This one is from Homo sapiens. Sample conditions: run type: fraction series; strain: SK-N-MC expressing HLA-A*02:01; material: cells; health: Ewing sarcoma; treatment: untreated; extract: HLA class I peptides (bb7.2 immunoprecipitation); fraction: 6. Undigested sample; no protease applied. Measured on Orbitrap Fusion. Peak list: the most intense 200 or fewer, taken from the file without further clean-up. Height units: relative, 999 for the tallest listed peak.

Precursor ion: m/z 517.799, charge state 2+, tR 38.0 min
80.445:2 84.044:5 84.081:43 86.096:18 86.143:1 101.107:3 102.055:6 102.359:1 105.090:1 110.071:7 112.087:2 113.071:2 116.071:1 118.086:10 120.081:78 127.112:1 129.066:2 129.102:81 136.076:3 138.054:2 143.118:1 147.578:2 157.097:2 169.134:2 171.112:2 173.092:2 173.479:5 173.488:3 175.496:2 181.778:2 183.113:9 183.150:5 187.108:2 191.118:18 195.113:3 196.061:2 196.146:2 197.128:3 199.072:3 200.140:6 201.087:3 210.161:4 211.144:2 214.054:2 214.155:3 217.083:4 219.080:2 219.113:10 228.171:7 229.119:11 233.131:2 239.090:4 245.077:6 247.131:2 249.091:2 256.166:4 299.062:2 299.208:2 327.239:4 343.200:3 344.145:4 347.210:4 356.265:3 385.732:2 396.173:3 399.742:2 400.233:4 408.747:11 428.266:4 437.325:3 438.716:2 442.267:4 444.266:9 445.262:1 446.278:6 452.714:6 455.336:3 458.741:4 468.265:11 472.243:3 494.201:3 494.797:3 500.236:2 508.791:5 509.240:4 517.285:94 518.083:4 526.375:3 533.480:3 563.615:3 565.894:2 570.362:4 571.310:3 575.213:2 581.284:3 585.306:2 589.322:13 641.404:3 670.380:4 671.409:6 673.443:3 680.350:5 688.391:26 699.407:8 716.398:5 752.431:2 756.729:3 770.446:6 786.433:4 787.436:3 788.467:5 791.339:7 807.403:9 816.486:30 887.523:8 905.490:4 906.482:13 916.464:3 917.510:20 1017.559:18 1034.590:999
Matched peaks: 118.09 -> y1, 247.13 -> y2, 589.32 -> y5, 688.39 -> y6, 816.49 -> y7, 408.75 -> y7++, 887.52 -> y8, 444.27 -> y8++, 219.11 -> b2, 347.21 -> b3, 446.28 -> b4, 673.44 -> b6, 788.47 -> b7, 917.51 -> b8, 229.12 -> y2-H2O, 344.15 -> y3-H2O, 571.31 -> y5-H2O, 670.38 -> y6-H2O, 399.74 -> y7-H2O++, 400.23 -> y7-NH3++, 428.27 -> b4-H2O, 385.73 -> b7-H2O++, 191.12 -> a2, 508.79 -> parent-H2O++, 1034.59 -> parent, 84.04 -> imm(E-H2O), 84.08 -> imm(K-NH3), 101.11 -> imm(K), 102.06 -> imm(E), 120.08 -> imm(F)
Peptide matches:
- FAKVKVDEV: very strong
Modifications: none; Monoisotopic mass: 1033.5808 Da; Explained intensity: 73%; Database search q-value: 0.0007; Taxon: Bos taurus; Stretches of unproven order: K5-V6